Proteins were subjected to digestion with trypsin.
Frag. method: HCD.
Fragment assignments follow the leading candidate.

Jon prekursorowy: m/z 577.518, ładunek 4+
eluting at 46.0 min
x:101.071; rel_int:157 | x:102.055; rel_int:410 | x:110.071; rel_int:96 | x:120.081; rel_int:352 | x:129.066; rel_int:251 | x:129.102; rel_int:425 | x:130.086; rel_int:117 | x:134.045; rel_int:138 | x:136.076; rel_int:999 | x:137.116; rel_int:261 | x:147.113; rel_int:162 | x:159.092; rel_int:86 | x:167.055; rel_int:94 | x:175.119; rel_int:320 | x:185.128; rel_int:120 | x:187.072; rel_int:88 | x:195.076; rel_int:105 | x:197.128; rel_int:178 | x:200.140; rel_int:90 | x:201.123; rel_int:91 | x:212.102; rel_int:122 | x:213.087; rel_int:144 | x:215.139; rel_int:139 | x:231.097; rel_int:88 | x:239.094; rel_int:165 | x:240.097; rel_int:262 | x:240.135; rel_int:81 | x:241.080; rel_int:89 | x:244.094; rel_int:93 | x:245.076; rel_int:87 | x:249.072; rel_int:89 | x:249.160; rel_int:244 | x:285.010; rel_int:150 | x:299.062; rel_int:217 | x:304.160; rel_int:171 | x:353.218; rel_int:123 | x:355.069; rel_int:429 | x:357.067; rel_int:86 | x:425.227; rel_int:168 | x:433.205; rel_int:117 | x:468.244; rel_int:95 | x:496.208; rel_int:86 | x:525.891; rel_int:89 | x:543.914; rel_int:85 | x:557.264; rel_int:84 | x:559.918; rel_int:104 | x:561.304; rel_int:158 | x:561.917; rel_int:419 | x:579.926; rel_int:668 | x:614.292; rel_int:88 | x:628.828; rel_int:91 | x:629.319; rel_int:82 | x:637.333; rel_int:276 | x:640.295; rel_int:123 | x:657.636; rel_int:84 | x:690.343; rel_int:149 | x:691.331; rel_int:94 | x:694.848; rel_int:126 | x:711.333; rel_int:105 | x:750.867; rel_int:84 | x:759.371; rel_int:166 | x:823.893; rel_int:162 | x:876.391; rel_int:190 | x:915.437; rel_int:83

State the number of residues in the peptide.
Residues: 17.

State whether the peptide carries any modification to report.
Yes. Reportable: oxidation on M5.

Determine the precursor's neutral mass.
Result 2306.043 Da; calc: (m/z − 1.00728) × 4.

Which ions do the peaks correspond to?
y1 175.119
y2 304.160
y3 433.205
y4 561.304
y5 690.343
y9++ 637.333
y9+++ 425.227
y10++ 694.848
y11++ 759.371
y12++ 823.893
y9-NH3++ 628.828
b2-NH3 240.097
a1 101.071
immonium E 102.055
immonium W 159.092

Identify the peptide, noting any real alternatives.
QQQEM(ox)EEDQRWLEKEER
Estimated probability: 0.99

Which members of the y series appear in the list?
y1, y2, y3, y4, y5, y9, y10, y11 and y12.

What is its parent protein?
Focal adhesion kinase 1 (PTK2, Q05397), residues 815 to 831.

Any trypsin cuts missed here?
2 in total, after R10 and K14.

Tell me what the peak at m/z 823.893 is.
It is y12++ at m/z 823.893: the last 12 residues (EEDQRWLEKEER), charge 2+.